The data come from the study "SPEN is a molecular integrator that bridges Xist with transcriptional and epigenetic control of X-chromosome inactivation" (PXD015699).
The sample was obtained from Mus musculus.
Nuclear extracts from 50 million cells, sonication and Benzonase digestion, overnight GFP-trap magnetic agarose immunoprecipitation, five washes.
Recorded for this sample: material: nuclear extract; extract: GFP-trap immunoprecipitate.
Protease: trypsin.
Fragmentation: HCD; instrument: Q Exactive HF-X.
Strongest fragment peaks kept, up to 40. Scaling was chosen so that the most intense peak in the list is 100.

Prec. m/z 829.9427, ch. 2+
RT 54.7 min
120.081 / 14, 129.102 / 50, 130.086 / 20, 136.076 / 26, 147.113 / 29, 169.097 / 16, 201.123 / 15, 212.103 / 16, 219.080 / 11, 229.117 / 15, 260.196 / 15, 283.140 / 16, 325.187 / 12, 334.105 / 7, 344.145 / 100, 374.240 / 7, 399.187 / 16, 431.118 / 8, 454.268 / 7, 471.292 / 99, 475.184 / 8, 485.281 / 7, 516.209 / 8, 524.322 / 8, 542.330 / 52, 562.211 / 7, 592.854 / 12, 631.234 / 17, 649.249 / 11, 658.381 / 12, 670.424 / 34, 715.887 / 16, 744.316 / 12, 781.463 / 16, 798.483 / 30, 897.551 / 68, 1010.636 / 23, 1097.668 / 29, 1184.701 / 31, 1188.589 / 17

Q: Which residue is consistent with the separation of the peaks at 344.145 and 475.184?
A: Here the gap is 131.039, a match for methionine (M) with its residue mass of 131.040.

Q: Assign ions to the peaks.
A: y1 +K 147.11, y2 +L 260.20, y3 +N 374.24, y4 +P 471.29, y5 +A 542.33, y6 +K 670.42, y7 +Q 798.48, y8 +V 897.55, y9 +I 1010.64, y10 +S 1097.67, y11 +S 1184.70, y11(2+) 592.85, y13(2+) +DM 715.89, b2 +LD 229.12, b3 +D 344.15, b4 +M 475.18, b6 +SS 649.25, b11 1188.59, y1-H2O 129.10, y1-NH3 130.09, y4-NH3 454.27, y7-NH3 781.46, b6-H2O 631.23, b7-H2O 744.32, a2 201.12, int(AP) 169.10, int(PN) 212.10, int(MS) 219.08, int(APN) 283.14, int(PNL) 325.19, int(DMS) 334.11

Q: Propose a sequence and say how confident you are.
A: LDDMSSIVQKAPNLK 99%

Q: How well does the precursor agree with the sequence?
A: Theoretical m/z = 829.9427, thus error = 0.0 ppm.

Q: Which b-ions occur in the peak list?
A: b2, b3, b4, b6 and b11.